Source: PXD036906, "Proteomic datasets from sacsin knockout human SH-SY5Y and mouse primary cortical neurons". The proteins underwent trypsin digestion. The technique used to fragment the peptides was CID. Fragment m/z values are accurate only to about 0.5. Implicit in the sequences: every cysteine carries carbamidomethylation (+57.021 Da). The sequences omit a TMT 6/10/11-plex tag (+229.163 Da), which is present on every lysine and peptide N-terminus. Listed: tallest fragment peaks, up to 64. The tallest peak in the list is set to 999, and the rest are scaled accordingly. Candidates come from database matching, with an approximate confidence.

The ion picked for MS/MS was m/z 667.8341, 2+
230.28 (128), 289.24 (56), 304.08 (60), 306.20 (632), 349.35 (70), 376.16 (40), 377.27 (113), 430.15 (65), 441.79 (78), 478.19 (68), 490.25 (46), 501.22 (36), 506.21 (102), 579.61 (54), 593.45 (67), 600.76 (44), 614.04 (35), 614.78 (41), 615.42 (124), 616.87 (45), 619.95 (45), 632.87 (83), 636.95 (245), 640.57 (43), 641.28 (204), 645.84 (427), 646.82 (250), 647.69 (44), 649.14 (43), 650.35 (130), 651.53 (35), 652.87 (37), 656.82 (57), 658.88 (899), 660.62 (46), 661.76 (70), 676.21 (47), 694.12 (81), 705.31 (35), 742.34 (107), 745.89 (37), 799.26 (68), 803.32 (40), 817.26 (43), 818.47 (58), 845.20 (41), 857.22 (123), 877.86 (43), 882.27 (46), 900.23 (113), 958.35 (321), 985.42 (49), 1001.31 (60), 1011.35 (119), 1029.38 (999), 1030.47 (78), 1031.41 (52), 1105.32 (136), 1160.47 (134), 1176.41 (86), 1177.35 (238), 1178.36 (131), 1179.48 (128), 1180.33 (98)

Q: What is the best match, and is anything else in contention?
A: FTYTGTEMR
Conf.: 99%
Alternative assignments: none

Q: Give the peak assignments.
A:
306.20 → y_2
349.35 → a_1
377.27 → b_1
478.19 → b_2
641.28 → b_3
658.88 → precursor-H2O++
676.21 → y_6-H2O
694.12 → y_6
742.34 → b_4
799.26 → b_5
857.22 → y_7
882.27 → b_6-H2O
900.23 → b_6
958.35 → y_8
1011.35 → b_7-H2O
1029.38 → b_7
1030.47 → b_7 isotope
1160.47 → b_8

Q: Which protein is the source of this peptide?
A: Lys-63-specific deubiquitinase BRCC36 (Brcc3, P46737), residues 52 to 60.